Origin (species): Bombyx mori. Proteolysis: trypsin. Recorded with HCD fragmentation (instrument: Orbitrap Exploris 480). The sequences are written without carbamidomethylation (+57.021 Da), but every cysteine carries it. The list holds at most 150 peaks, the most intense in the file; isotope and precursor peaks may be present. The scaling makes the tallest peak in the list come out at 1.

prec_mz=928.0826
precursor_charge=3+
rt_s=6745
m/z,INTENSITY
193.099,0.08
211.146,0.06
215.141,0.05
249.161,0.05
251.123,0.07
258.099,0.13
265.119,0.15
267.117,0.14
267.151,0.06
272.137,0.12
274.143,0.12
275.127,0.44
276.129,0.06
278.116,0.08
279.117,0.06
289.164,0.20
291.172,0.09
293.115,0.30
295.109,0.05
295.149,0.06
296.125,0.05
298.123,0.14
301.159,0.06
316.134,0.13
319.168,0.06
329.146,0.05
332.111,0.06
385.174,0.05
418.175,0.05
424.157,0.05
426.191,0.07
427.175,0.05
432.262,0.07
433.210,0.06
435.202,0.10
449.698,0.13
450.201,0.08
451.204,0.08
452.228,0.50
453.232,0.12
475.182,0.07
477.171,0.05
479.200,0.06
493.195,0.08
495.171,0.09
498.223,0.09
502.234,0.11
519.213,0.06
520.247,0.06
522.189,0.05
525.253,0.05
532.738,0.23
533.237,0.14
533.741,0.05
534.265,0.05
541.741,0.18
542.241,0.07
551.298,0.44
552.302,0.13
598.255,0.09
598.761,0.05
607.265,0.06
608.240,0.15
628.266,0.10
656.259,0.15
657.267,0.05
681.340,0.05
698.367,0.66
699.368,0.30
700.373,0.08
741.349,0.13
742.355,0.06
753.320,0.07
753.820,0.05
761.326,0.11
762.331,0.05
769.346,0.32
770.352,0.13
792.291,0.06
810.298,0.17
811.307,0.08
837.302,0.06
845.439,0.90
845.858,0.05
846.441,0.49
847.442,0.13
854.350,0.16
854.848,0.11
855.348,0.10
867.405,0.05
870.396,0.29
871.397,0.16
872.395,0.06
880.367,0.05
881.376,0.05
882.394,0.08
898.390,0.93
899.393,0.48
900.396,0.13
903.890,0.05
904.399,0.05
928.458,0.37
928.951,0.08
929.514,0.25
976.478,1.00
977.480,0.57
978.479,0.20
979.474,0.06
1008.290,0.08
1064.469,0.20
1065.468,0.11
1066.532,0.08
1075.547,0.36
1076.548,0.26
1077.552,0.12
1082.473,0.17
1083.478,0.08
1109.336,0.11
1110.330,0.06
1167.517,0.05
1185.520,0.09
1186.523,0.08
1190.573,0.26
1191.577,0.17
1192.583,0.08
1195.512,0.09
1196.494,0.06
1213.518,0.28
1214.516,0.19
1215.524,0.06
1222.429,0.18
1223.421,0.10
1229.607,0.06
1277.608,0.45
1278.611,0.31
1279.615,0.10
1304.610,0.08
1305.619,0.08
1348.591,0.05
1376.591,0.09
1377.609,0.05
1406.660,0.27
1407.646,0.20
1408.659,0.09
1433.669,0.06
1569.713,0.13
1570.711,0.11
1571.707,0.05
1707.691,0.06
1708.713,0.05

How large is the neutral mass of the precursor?
With 1.00728 as the proton mass, (m/z − 1.00728) × 3 = 2781.226 Da.

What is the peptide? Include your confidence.
HHW[+31.9898]YLEPSMYESDVMFFVYNR - 0.90

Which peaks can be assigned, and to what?
251.123  internal-MF-28
265.119  internal-YE-28
272.137  y2-17
275.127  b2
276.129  b2+i
278.116  internal-YN
279.117  internal-MF
289.164  y2
293.115  internal-YE
298.123  internal-PSM-18
316.134  internal-PSM
332.111  internal-ESD
385.174  b5^2
424.157  internal-MYE
426.191  internal-MFF
435.202  y3-17
449.698  b6^2
450.201  b6^2+i
452.228  y3
453.232  y3+i
475.182  b3-18
479.200  internal-PSMY
493.195  b3
498.223  b7^2
525.253  internal-VMFF
532.738  b8-18^2
533.237  b8-18^2+i
533.741  b8-18^2+2i
534.265  y4-17
541.741  b8^2
542.241  b8^2+i
551.298  y4
552.302  y4+i
598.255  b9-18^2
598.761  b9-18^2+i
607.265  b9^2
608.240  internal-PSMYE
628.266  a4
656.259  b4
657.267  b4+i
681.340  y5-17
698.367  y5
699.368  y5+i
700.373  y5+2i
741.349  a5
742.355  a5+i
753.320  b11^2
753.820  b11^2+i
769.346  b5
770.352  b5+i
845.439  y6
846.441  y6+i
847.442  y6+2i
854.350  b13^2
854.848  b13^2+i
855.348  b13^2+2i
870.396  a6
871.397  a6+i
872.395  a6+2i
882.394  y20^3
898.390  b6
899.393  b6+i
900.396  b6+2i
903.890  b14^2
904.399  b14^2+i
976.478  y7
977.480  y7+i
978.479  y7+2i
979.474  y7+3i
1064.469  b8-18
1065.468  b8-18+i
1075.547  y8
1076.548  y8+i
1077.552  y8+2i
1082.473  b8
1083.478  b8+i
1185.520  a9
1186.523  a9+i
1190.573  y9
1191.577  y9+i
1192.583  y9+2i
1195.512  b9-18
1213.518  b9
1214.516  b9+i
1215.524  b9+2i
1277.608  y10
1278.611  y10+i
1279.615  y10+2i
1348.591  a10
1376.591  b10
1406.660  y11
1569.713  y12
1570.711  y12+i
1571.707  y12+2i
1707.691  b13